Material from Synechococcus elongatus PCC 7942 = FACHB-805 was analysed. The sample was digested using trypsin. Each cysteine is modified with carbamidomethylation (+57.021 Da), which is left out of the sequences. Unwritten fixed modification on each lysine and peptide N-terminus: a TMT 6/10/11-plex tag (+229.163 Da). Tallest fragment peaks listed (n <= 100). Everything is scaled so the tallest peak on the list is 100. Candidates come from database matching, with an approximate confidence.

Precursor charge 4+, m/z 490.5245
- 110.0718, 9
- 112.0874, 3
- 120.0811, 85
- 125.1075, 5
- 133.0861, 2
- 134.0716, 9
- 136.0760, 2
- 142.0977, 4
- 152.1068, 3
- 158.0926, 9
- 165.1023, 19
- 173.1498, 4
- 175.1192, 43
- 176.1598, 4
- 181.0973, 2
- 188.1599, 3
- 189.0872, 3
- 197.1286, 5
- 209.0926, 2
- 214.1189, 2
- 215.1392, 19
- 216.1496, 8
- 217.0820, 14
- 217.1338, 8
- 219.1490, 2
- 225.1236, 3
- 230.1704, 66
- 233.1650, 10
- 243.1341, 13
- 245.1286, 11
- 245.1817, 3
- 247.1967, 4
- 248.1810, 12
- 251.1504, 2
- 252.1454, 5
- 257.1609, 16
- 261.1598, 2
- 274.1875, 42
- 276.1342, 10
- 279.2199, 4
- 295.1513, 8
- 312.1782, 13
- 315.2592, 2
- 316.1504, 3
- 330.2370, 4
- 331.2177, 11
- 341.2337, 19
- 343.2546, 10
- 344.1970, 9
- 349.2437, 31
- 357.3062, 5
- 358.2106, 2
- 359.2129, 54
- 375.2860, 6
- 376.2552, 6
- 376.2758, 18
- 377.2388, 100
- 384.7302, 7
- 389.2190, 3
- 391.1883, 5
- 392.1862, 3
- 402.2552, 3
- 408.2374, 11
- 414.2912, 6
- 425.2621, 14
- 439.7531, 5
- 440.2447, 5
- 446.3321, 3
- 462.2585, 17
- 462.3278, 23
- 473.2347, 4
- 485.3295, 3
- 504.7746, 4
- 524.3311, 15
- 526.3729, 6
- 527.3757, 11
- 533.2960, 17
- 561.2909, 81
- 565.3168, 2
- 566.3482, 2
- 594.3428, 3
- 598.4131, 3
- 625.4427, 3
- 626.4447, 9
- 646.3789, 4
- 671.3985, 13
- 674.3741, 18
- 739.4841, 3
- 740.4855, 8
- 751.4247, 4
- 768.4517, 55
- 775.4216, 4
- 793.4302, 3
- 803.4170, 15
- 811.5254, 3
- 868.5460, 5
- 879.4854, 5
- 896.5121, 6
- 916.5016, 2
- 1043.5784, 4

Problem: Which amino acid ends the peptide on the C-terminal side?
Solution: R (arginine).

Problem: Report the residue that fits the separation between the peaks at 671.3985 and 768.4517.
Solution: A gap of 97.0532 fits proline (P), residue mass 97.0528.

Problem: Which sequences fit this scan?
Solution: EMAIELFQPFVIHR
Certainty: confident

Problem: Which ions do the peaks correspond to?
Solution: y1 at 175.12, y2 at 312.18, y3 at 425.26, y4 at 524.33, y5 at 671.40, y6 at 768.45, y6²⁺ at 384.73, y7 at 896.51, y8 at 1043.58, b1 at 359.21, b3 at 561.29, b4 at 674.37, b5 at 803.42, b6 at 916.50, y1-NH3 at 158.09, y2-NH3 at 295.15, y3-NH3 at 408.24, y6-NH3 at 751.42, y7-NH3 at 879.49, y7-NH3²⁺ at 440.24, a1 at 331.22, a2 at 462.26, a3 at 533.30, a4 at 646.38, a5 at 775.42, int. IE-CO at 215.14, int. PF-CO at 217.13, int. IE-H2O at 225.12, int. LF-CO at 233.17, int. IE at 243.13, int. PF at 245.13, int. IH at 251.15, int. LF at 261.16, int. FQ at 276.13, int. PFV at 344.20, int. LFQ at 389.22, int. PFVIH at 594.34, H immonium at 110.07, R-NH3 immonium at 112.09, F immonium at 120.08, cleaved tag at 230.17

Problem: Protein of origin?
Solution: DNA-directed RNA polymerase subunit gamma (rpoC1, P42079), residues 377 to 390; the same sequence is also encoded elsewhere (other genes: 1).

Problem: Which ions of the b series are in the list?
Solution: b1, b3, b4, b5 and b6.

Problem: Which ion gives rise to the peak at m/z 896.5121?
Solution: Ion y7 is the peak at m/z 896.5121: the last 7 residues (QPFVIHR), charge 1+.